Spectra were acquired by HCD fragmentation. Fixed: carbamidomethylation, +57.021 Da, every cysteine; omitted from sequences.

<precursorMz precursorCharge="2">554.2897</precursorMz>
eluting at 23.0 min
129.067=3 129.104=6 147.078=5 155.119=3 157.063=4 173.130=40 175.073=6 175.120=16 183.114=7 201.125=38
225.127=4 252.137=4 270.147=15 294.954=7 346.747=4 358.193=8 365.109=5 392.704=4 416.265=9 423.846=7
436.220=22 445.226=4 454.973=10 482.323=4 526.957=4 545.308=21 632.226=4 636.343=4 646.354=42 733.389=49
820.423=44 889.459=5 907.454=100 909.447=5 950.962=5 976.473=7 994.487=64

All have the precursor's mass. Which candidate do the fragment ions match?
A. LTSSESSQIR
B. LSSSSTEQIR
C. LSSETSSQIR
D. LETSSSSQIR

It's B: LSSSSTEQIR.

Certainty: 99%
Fragment matches:
907.454: y(8)
994.487: y(9)
733.389: y(6)
820.423: y(7)
646.354: y(5)
173.130: a(2)
201.125: b(2)
545.308: y(4)
175.120: y(1)
270.147: b(3)-H2O
416.265: y(3)
358.193: y(6)-H2O^2
183.114: b(2)-H2O
976.473: y(9)-H2O
175.073: internal-SS
147.078: internal-SS-CO
157.063: internal-SS-H2O
445.226: y(8)-H2O^2